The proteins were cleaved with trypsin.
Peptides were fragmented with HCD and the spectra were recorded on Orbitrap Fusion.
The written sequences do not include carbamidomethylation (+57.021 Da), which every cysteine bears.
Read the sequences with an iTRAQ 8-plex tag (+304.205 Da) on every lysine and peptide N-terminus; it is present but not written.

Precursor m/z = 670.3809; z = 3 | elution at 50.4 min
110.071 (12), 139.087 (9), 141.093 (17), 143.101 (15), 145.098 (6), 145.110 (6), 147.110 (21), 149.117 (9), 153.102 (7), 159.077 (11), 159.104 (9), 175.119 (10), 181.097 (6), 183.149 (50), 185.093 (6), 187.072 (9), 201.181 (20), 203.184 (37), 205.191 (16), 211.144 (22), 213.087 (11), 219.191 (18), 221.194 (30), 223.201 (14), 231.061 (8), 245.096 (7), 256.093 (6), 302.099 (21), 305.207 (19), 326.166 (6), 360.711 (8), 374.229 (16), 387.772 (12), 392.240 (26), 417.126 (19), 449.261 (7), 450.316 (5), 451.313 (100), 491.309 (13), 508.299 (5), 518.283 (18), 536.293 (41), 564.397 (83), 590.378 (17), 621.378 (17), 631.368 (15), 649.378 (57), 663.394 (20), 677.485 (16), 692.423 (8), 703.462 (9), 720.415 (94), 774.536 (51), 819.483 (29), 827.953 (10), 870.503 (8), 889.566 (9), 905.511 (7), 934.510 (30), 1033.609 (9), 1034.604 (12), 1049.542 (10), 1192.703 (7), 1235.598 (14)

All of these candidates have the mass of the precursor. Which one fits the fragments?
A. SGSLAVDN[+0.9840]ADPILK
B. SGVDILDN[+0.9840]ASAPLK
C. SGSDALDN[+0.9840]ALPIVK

SGSLAVDN[+0.9840]ADPILK, option A. Totals of matched b and y ions: 15 for A, 4 for B and 4 for C.

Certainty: very strong, 98%
Ion assignments: y(1) (451.313), y(2) (564.397), y(3) (677.485), y(4) (774.536), y(4)++ (387.772), y(5) (889.566), b(1) (392.240), b(2) (449.261), b(3) (536.293), b(4) (649.378), b(5) (720.415), b(6) (819.483), b(7) (934.510), b(8) (1049.542), b(10) (1235.598), b(3)-H2O (518.283), b(4)-H2O (631.368), a(3) (508.299), a(5) (692.423), N[+0.9840]A-CO internal (159.077), PI-CO internal (183.149), DP-CO internal (185.093), N[+0.9840]A internal (187.072), PI internal (211.144), DP internal (213.087), DN[+0.9840] internal (231.061), DN[+0.9840]A internal (302.099), DPI internal (326.166), DN[+0.9840]AD internal (417.126)